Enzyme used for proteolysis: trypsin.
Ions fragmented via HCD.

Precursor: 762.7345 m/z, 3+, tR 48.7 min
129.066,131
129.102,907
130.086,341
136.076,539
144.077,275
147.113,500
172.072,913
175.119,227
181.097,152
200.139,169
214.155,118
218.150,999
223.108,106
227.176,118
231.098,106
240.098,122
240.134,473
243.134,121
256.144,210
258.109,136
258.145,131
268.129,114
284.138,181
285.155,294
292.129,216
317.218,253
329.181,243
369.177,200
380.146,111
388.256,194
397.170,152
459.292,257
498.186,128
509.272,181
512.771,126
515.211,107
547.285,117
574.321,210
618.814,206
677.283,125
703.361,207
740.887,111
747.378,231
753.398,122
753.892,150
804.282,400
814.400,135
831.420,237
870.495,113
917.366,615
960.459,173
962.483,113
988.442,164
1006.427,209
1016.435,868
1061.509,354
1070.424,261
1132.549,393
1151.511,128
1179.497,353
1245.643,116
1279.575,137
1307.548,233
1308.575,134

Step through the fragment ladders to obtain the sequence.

Taking the precursor at m/z 762.7345 with its charge of 3+, we get a neutral mass of 2285.182 Da.

y ions, from the C-terminus, starting at water plus a proton (19.018):
y1 147.113: +128.095 = K
y2 218.150: +71.037 = A
y3 317.218: +99.068 = V
y4 388.256: +71.038 = A
y5 459.292: +71.036 = A
y6 574.321: +115.029 = D
y7 703.361: +129.040 = E
y8 831.420: +128.059 = Q
y9 960.459: +129.039 = E
y10 1061.509: +101.050 = T
y11 1132.549: +71.040 = A
MH+ minus the last y ion: 1153.64 = unidentified residues

The b ladder begins at 1.007 (a proton) and is read from the N-terminus:
b? 172.072: +171.065 = a gap, perhaps G + N
b? 285.155: +113.083 = L/I

From b 285.155, y 1132.549 and the neutral mass: 869.49 = unidentified residues

Partial sequence: [gap 171.065]L[gap 869.49]ATEQEDAAVAK. L stands for leucine or isoleucine, which have the same mass.

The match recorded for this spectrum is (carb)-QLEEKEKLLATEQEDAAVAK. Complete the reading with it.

171.065: (carb)-Q, 171.064 by calculation
869.49: EEKEKLL, 869.486 by calculation
The whole peptide comes to 2285.175 Da, against 2285.182 measured.

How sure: 99%
Explained peaks: 129.102 is y(1)-H2O | 130.086 is y(1)-NH3 | 144.077 is a(1) | 147.113 is y(1) | 172.072 is b(1) | 200.139 is y(2)-H2O | 218.150 is y(2) | 258.109 is internal DAA | 268.129 is b(2)-NH3 | 285.155 is b(2) | 317.218 is y(3) | 388.256 is y(4) | 397.170 is b(3)-NH3 | 459.292 is y(5) | 512.771 is b(8)-NH3++ | 574.321 is y(6) | 703.361 is y(7) | 814.400 is y(8)-NH3 | 831.420 is y(8) | 960.459 is y(9) | 1061.509 is y(10) | 1132.549 is y(11)